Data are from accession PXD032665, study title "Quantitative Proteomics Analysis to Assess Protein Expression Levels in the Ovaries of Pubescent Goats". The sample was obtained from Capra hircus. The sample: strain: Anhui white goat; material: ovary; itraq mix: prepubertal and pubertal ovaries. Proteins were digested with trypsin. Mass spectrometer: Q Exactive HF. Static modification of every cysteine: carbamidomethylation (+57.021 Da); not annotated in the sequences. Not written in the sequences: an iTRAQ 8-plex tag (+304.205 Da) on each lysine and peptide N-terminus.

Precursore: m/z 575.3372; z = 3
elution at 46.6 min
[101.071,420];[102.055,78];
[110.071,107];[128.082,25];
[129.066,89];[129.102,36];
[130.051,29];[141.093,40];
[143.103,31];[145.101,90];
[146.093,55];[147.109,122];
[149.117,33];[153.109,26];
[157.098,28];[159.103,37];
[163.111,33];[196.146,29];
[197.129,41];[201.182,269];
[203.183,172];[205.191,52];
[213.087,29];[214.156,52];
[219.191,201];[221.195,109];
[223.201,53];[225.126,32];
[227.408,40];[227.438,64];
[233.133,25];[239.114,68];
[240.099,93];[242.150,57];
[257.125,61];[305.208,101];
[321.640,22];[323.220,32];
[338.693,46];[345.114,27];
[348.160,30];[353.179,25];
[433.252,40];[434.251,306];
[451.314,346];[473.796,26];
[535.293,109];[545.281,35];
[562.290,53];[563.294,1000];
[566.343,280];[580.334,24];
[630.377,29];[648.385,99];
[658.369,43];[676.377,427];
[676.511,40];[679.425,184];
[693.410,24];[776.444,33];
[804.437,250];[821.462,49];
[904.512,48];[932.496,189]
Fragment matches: 451.314 -> y(1) +K; 566.343 -> y(2) +D; 679.425 -> y(3) +L; 434.251 -> b(1) +E; 563.294 -> b(2) +E; 676.377 -> b(3) +I; 804.437 -> b(4) +Q; 932.496 -> b(5) +Q; 545.281 -> b(2)-H2O; 658.369 -> b(3)-H2O; 535.293 -> a(2); 648.385 -> a(3); 776.444 -> a(4); 214.156 -> IQ-CO internal; 242.150 -> IQ internal; 257.125 -> QQ internal; 101.071 -> immonium Q; 102.055 -> immonium E; 305.208 -> cleaved tag
Match: EEIQQLLDK
Est. probability: 99%
Molecular formula: C62[13C]14H130N18[15N]2O24
Backbone bonds with an ion: 8 of 8
Residues the ladder does not order: none